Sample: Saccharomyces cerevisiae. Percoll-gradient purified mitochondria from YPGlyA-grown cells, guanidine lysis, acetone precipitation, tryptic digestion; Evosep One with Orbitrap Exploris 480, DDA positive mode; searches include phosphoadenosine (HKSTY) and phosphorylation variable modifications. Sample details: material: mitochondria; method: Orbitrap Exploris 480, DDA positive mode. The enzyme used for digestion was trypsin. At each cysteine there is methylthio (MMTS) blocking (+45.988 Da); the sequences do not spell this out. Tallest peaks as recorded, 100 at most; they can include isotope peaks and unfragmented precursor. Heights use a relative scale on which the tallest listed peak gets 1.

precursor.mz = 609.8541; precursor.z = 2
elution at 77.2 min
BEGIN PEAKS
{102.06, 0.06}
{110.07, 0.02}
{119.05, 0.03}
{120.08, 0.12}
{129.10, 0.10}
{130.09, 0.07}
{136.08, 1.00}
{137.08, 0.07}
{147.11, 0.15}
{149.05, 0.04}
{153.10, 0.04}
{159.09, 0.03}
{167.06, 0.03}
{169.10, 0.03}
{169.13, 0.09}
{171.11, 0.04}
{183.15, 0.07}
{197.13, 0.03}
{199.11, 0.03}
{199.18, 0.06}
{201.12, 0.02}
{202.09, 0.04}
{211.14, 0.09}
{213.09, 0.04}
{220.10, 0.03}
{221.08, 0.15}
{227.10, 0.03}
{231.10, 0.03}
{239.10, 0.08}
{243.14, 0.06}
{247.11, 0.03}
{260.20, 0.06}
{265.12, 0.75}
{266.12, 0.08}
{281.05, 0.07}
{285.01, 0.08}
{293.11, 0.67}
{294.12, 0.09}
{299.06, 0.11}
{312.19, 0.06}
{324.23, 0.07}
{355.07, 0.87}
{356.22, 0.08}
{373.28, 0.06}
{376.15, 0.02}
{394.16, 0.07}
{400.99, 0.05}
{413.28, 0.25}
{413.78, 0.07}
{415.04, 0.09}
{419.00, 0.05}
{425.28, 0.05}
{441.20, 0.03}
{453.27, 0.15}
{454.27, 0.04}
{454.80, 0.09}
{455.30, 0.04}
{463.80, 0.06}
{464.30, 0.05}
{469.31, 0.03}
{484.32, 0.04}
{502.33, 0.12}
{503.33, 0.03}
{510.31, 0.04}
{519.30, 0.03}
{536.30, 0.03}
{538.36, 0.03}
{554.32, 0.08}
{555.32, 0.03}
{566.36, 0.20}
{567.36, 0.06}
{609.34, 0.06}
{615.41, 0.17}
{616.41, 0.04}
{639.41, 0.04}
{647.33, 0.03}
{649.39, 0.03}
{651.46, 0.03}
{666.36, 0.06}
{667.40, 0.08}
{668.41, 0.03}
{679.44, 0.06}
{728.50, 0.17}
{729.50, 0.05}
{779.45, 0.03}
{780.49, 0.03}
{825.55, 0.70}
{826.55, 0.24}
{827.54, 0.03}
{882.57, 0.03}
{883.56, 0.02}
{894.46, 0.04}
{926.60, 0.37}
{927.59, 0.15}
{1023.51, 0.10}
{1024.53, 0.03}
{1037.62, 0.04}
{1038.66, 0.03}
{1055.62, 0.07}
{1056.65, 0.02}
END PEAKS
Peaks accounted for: 147.11 -> y1 +K, 260.20 -> y2 +L, 373.28 -> y3 +L, 502.33 -> y4 +E, 615.41 -> y5 +I, 728.50 -> y6 +L, 825.55 -> y7 +P, 413.28 -> y7²⁺, 926.60 -> y8 +T, 463.80 -> y8²⁺, 293.11 -> b2 +YE, 394.16 -> b3 +T, 129.10 -> y1-H2O, 130.09 -> y1-NH3, 484.32 -> y4-H2O, 454.80 -> y8-H2O²⁺, 1037.62 -> y9-H2O, 376.15 -> b3-H2O, 265.12 -> a2, 171.11 -> int TP-CO, 183.15 -> int PL-CO, 199.11 -> int TP, 211.14 -> int PL, 213.09 -> int ET-H2O, 231.10 -> int ET, 243.14 -> int IE, 312.19 -> int TPL, 324.23 -> int PLI, 356.22 -> int LIE, 453.27 -> int PLIE, 469.31 -> int LIEL, 566.36 -> int PLIEL, 679.44 -> int PLIELL, 102.06 -> imm. E, 136.08 -> imm. Y, 137.08 -> imm. Y isotope, 266.12 -> a2 isotope, 294.12 -> b2 isotope, 413.78 -> y7²⁺ isotope, 455.30 -> y8-H2O²⁺ isotope, 464.30 -> y8²⁺ isotope, 503.33 -> y4 isotope, 567.36 -> int PLIEL isotope, 616.41 -> y5 isotope, 729.50 -> y6 isotope, 826.55 -> y7 isotope
Possible sequences:
* YETPLIELLK (confidence 0.99)
PTMs: none
Error: +2.4 ppm
Explained intensity: 66%
Bonds covered: 8 of 9
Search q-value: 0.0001
Taxon: Saccharomyces cerevisiae
Neutral mass: 1217.694 Da
Order not shown by the fragments: Y1-E2